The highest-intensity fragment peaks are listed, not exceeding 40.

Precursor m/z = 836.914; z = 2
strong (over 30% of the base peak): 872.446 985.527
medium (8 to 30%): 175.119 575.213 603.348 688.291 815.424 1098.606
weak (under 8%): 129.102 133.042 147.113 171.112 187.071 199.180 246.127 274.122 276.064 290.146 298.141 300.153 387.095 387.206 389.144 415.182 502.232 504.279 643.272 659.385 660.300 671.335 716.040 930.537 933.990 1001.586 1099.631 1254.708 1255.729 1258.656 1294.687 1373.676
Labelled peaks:
872.45	y_8
985.53	y_9
815.42	y_7
175.12	y_1
688.29	b_6
575.21	b_5
1098.61	y_10
603.35	y_5
274.12	int(C[+57.0215]L)
276.06	int(DC[+57.0215])
133.04	Imm-C(cam)
660.30	a_6
415.18	b_4
171.11	b_2
504.28	y_4
502.23	int(DC[+57.0215]LI)
387.21	int(C[+57.0215]LI)
1258.66	y_11
187.07	int(GE)
290.15	y_2
1373.68	y_12
246.13	int(C[+57.0215]L-CO)
300.15	b_3
Proposed sequence: IGEDC[+57.0215]LIGPDVTIDR
Confidence: 99%
Theoretical neutral mass: 1671.8138 Da; Protein match: mannose-1-phosphate guanylyltransferase (TGGT1_257960, S7WEZ8); Organism: Toxoplasma gondii; Measured neutral mass: 1671.813 Da; Order taken from the database: I1-G2, P9-D10, T12-I13

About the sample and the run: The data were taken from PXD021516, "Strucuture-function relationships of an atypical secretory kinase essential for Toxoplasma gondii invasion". Taxon: Toxoplasma gondii GT1. Peptides were produced with trypsin as the protease. Spectrometer: Q Exactive Plus.